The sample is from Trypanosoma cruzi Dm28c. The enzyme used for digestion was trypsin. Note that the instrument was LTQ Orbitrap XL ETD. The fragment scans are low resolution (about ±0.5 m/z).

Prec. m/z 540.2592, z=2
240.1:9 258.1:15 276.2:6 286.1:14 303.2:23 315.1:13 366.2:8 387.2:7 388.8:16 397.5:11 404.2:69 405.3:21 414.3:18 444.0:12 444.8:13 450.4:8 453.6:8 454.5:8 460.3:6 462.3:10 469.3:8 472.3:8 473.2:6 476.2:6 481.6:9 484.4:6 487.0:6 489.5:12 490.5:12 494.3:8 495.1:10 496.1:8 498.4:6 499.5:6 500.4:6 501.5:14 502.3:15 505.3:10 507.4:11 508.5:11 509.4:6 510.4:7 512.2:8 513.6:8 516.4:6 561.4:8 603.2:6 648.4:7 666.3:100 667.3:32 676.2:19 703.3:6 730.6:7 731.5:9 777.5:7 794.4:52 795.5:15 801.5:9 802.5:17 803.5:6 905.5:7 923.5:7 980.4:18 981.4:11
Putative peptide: VGEQFDTGAR
Probability: 0.99
Molecular formula: C45H70N14O17
Calculated mass: 1078.5043 Da
Mass error: -0.5 ppm
Bonds covered: 7 of 9
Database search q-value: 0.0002
Measured neutral mass: 1078.504 Da
Peak labels: 666.3 is y6, 404.2 is y4, 794.4 is y7, 667.3 is y6 iso1, 303.2 is y3, 405.3 is y4 iso1, 676.2 is b6, 414.3 is b4, 980.4 is y9, 258.1 is a3, 795.5 is y7 iso1, 286.1 is b3, 981.4 is y9 iso1, 462.3 is y8(2+), 561.4 is b5, 387.2 is y4-NH3, 923.5 is y8